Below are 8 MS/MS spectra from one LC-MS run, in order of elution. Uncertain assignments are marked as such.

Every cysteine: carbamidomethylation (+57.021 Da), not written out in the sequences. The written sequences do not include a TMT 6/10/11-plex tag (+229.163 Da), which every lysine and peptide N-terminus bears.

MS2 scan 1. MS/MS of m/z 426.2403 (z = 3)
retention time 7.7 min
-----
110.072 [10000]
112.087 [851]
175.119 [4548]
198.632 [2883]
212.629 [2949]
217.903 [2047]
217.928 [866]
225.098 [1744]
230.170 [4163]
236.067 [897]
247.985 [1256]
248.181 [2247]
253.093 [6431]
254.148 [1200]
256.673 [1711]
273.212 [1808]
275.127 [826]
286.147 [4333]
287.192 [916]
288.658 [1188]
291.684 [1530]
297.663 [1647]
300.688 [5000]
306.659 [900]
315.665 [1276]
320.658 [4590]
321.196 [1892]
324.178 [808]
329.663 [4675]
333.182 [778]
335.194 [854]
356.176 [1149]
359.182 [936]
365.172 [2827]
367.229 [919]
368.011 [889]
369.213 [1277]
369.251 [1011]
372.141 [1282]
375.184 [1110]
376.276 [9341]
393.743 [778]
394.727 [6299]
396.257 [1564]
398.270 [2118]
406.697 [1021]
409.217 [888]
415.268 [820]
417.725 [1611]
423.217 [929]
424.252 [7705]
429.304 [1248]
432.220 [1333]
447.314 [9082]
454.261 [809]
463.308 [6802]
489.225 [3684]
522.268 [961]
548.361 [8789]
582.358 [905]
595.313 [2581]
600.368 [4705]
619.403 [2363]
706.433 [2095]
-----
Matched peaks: imm. H 110.072 | b2++ 212.629 | tag ion 230.170 | b3++ 286.147 | b1+ 287.192 | b4-H2O++ 320.658 | b4++ 329.663 | b5-H2O++ 356.176 | y1+ 376.276 | a2+ 396.257 | b6-H2O++ 406.697 | b2+ 424.252 | y2-H2O+ 429.304 | y2+ 447.314 | y3+ 548.361 | y4+ 619.403 | y5+ 706.433
Assignment: GHM[Oxidation]SATAK
How sure: confident, 99%
Calculated monoisotopic mass: 1275.7011 Da
Mass error: -1.6 ppm
Cleavages seen: 7 of 7
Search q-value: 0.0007
From protein: Retinol-binding protein 4 (Rbp4, P04916)
Observed mass: 1275.699 Da

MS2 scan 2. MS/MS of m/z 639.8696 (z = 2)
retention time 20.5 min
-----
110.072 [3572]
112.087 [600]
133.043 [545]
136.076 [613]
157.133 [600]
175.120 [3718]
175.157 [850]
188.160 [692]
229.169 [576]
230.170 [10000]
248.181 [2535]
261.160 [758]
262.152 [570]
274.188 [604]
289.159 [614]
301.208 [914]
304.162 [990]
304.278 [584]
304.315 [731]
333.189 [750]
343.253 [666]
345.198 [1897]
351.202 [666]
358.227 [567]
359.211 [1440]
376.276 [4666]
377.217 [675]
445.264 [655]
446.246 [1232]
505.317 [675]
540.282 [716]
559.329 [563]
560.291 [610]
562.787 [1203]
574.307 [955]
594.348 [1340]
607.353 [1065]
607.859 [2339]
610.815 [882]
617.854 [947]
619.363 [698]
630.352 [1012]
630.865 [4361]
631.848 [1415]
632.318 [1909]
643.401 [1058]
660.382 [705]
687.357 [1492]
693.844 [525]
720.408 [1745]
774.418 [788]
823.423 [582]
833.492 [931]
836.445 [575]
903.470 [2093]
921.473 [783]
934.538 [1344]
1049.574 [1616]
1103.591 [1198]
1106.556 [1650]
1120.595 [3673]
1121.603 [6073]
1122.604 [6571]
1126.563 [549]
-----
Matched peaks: tag ion 230.170 | b1+ 345.198 | y1+ 376.276 | b2+ 446.246 | y2+ 505.317 | b3+ 559.329 | y3+ 619.363 | prec-H2O++ 630.865 | b4+ 660.382 | y4+ 720.408 | b5+ 774.418 | y5+ 833.492 | b6+ 903.470 | y6+ 934.538
Assignment: DTLTNEK
How sure: confident, 99%
Calculated monoisotopic mass: 1277.7233 Da
Mass error: +1.1 ppm
Cleavages seen: 6 of 6
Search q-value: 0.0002
From protein: Calcyclin-binding protein (Cacybp, Q6AYK6)
Observed mass: 1277.725 Da

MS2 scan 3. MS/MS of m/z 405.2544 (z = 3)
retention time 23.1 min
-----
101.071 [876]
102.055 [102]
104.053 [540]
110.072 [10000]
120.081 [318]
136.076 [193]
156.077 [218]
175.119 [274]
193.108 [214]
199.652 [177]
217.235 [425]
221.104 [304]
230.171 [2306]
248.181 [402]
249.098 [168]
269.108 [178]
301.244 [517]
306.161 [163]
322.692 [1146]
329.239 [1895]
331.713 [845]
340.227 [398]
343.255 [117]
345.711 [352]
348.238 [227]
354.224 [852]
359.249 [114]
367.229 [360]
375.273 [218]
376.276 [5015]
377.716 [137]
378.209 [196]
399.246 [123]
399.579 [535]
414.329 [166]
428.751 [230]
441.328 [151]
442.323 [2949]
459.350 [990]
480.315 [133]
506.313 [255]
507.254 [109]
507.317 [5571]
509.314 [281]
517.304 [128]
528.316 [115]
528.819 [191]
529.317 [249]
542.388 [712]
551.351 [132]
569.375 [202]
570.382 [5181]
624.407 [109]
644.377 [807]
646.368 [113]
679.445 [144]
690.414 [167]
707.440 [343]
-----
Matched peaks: imm. Q 101.071 | y1+ 175.119 | tag ion 230.171 | y6++ 322.692 | b1+ 343.255 | y7-H2O++ 377.716 | y7-NH3++ 378.209 | prec-H2O+++ 399.246 | prec-NH3+++ 399.579 | a2+ 414.329 | b2+ 442.323 | a3+ 542.388 | b3+ 570.382 | y6+ 644.377
Assignment: IVQTISAPR
How sure: leaning, 75%
Observed mass: 1212.741 Da

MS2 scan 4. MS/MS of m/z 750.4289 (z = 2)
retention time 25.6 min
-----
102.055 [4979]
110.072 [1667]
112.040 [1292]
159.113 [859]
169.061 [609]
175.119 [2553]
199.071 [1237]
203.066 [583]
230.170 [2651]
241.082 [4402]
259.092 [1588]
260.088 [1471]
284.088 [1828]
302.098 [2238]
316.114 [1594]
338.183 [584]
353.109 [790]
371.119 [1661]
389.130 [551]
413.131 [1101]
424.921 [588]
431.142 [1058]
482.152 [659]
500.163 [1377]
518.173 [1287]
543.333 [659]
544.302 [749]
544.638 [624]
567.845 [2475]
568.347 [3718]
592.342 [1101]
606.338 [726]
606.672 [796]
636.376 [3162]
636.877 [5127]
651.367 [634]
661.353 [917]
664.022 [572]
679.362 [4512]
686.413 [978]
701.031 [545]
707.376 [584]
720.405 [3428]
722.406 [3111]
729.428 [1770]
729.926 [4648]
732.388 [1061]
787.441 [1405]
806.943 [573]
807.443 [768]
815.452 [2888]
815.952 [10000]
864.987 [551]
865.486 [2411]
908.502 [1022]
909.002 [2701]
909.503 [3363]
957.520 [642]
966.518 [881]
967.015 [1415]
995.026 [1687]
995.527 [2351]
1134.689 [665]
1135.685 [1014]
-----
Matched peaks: imm. E 102.055 | imm. H 110.072 | tag ion 230.170 | b3+ 543.333 | y4+ 707.376 | b6+ 908.502 | y6+ 957.520 | b7+ 995.527
Assignment: DVVHIDSEK
How sure: fairly confident, 90%
Calculated monoisotopic mass: 1498.8397 Da
Mass error: +2.4 ppm
Cleavages seen: 4 of 8
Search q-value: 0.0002
From protein: Protein disulfide-isomerase A5 (Pdia5, Q5I0H9)
Observed mass: 1498.843 Da

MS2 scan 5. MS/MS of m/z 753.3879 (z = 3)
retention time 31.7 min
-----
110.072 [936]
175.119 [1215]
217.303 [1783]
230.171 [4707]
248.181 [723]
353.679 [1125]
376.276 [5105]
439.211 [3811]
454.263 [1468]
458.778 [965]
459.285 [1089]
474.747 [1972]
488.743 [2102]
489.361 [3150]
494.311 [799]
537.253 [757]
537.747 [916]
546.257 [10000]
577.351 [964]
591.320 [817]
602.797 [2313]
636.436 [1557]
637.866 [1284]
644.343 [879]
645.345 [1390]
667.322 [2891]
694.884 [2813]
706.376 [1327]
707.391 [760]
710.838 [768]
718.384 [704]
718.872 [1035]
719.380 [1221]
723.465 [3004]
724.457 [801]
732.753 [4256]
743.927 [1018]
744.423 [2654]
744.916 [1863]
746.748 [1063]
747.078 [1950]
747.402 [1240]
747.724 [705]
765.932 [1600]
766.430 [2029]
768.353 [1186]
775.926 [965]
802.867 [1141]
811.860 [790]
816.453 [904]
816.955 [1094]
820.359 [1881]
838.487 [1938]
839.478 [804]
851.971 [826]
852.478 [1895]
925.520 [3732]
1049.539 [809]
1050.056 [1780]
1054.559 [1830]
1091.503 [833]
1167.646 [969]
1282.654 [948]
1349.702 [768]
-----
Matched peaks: imm. H 110.072 | tag ion 230.171 | b4++ 353.679 | y1+ 376.276 | b6++ 439.211 | b2+ 454.263 | b7++ 488.743 | y2+ 489.361 | b8-H2O++ 537.253 | b8-NH3++ 537.747 | b8++ 546.257 | b3+ 591.320 | b9++ 602.797 | y3+ 636.436 | b10++ 667.322 | b11++ 710.838 | y4+ 723.465 | prec-NH3+++ 747.724 | b12++ 768.353 | b13-H2O++ 802.867 | b13++ 811.860 | y5+ 838.487 | y6+ 925.520 | y7+ 1054.559 | b8+ 1091.503 | y8+ 1167.646 | y9+ 1282.654
Assignment: SHHDGNVDLESDSFLK
How sure: confident, 99%
Calculated monoisotopic mass: 2257.1381 Da
Mass error: +1.7 ppm
Cleavages seen: 13 of 15
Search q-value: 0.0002
Observed mass: 2257.142 Da

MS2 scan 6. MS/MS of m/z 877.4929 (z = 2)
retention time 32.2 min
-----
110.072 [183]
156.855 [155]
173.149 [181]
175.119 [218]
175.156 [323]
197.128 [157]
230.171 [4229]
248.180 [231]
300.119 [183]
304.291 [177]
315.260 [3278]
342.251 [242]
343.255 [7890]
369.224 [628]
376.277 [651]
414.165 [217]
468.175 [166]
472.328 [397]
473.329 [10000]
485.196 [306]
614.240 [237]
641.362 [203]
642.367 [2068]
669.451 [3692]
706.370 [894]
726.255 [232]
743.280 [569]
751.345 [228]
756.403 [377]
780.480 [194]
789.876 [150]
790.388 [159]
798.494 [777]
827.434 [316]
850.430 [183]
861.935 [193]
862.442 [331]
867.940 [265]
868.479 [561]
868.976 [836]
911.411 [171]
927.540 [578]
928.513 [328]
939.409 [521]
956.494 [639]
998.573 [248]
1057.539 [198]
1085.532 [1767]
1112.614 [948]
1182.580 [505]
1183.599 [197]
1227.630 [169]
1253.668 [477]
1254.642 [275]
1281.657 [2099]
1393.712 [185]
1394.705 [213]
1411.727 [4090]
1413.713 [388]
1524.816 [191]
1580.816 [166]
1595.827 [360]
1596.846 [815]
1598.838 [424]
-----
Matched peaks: PV internal 197.128 | tag ion 230.171 | PSD internal 300.119 | a1+ 315.260 | b1+ 343.255 | y1+ 376.277 | PSDN internal 414.165 | y2+ 473.329 | PSDNA internal 485.196 | PSDNAE internal 614.240 | b4+ 642.367 | y4+ 669.451 | y11++ 706.370 | b5+ 756.403 | y5-H2O+ 780.480 | y5+ 798.494 | prec-H2O++ 868.479 | prec-NH3++ 868.976 | y6+ 927.540 | b7+ 956.494 | y7+ 998.573 | a8+ 1057.539 | b8+ 1085.532 | y8+ 1112.614 | b9+ 1182.580 | y9+ 1227.630 | b10+ 1281.657 | y11-H2O+ 1393.712 | y11-NH3+ 1394.705 | y11+ 1411.727
Assignment: IPSDNAEEPVPK
How sure: confident, 99%
Calculated monoisotopic mass: 1752.9664 Da
Mass error: +2.8 ppm
Cleavages seen: 10 of 11
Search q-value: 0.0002
From protein: Activity-dependent neuroprotector homeobox protein (Adnp, Q9JKL8)
Observed mass: 1752.971 Da

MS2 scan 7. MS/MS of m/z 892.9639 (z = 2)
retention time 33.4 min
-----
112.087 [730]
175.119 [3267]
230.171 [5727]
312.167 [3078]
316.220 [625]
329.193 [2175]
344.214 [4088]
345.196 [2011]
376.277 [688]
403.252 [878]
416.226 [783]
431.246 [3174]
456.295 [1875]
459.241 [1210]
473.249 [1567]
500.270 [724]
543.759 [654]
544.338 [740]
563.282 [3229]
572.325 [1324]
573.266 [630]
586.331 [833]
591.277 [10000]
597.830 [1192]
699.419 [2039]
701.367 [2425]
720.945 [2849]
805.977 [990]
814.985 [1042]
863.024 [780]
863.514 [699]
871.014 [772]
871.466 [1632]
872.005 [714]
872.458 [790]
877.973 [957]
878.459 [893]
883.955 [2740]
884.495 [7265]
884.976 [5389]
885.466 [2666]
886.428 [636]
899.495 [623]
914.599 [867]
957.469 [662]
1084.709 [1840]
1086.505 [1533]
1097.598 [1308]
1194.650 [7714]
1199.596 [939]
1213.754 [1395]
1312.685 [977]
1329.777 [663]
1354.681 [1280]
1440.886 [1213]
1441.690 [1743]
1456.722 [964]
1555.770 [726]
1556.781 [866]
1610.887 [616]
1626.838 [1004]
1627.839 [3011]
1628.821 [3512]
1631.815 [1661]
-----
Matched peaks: imm. R-NH3 112.087 | y1+ 175.119 | tag ion 230.171 | y3-NH3+ 312.167 | a1+ 316.220 | y3+ 329.193 | b1+ 344.214 | a2+ 403.252 | y4+ 416.226 | b2+ 431.246 | y5+ 473.249 | a3+ 563.282 | b3-H2O+ 573.266 | y6+ 586.331 | b3+ 591.277 | y12++ 597.830 | y7+ 699.419 | prec-H2O++ 883.955 | b6+ 886.428 | y9+ 899.495 | b7+ 957.469 | b8+ 1086.505 | y11+ 1097.598 | y12+ 1194.650 | b9+ 1199.596 | b10+ 1312.685 | y13+ 1354.681 | b12+ 1456.722
Assignment: NSCPPTAELLGSPGR
How sure: confident, 99%
Calculated monoisotopic mass: 1783.9090 Da
Mass error: +2.4 ppm
Cleavages seen: 12 of 14
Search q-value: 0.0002
From protein: Glutathione peroxidase 3 (Gpx3, P23764)
Observed mass: 1783.913 Da

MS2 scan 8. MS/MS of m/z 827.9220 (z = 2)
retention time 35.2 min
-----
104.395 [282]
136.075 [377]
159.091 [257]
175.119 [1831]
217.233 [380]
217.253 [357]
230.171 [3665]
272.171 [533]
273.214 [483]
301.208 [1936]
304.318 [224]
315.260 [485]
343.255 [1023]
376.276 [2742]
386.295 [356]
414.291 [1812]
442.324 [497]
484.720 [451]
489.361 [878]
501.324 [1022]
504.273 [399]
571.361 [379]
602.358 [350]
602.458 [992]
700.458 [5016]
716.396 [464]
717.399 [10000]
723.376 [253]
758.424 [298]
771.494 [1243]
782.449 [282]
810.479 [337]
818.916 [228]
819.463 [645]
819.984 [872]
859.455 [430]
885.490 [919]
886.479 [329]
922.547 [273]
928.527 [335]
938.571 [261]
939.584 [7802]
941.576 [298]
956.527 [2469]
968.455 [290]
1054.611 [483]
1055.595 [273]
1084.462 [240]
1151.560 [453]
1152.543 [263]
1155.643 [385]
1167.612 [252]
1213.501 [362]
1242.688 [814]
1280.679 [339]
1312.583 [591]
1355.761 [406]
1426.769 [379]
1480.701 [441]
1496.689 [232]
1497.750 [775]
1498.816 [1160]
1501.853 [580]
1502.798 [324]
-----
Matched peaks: imm. Y 136.075 | y1+ 175.119 | tag ion 230.171 | a1+ 315.260 | b1+ 343.255 | b2+ 442.324 | y4+ 504.273 | b3+ 571.361 | prec-H2O++ 818.916 | b5+ 859.455 | y8+ 1084.462 | b7+ 1151.560 | y9+ 1213.501 | y10+ 1312.583 | b10+ 1480.701
Assignment: LVECQYELTDR
How sure: fairly confident, 90%
Calculated monoisotopic mass: 1653.8235 Da
Mass error: +3.6 ppm
Cleavages seen: 6 of 10
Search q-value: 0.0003
From protein: ARF GTPase-activating protein GIT1 (Git1, Q9Z272)
Observed mass: 1653.829 Da
Probable co-eluting peptide: ALSTDPAAPNLK (2+), giving y1+ 376.276 | b2+ 414.291 | y2+ 489.361 | b3+ 501.324 | y4+ 700.458 | b5+ 717.399 | y5+ 771.494 | b7+ 885.490 | y7+ 939.584 | b8+ 956.527 | y8+ 1054.611 | y10+ 1242.688

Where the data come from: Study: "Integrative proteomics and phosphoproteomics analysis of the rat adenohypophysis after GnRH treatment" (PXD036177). Organism of origin: Rattus norvegicus. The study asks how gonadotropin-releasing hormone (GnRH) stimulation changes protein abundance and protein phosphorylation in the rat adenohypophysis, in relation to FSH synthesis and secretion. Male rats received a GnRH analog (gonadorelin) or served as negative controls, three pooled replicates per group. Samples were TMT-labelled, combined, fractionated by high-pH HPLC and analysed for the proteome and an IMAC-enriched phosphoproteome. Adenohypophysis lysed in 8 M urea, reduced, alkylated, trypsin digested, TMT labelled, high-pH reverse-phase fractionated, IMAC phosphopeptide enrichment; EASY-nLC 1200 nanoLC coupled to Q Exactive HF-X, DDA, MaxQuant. The sample: material: adenohypophysis; multiplexed conditions: negative control and GnRH (gonadorelin) treated. Cleavage enzyme: trypsin. Precursor fragmentation: HCD.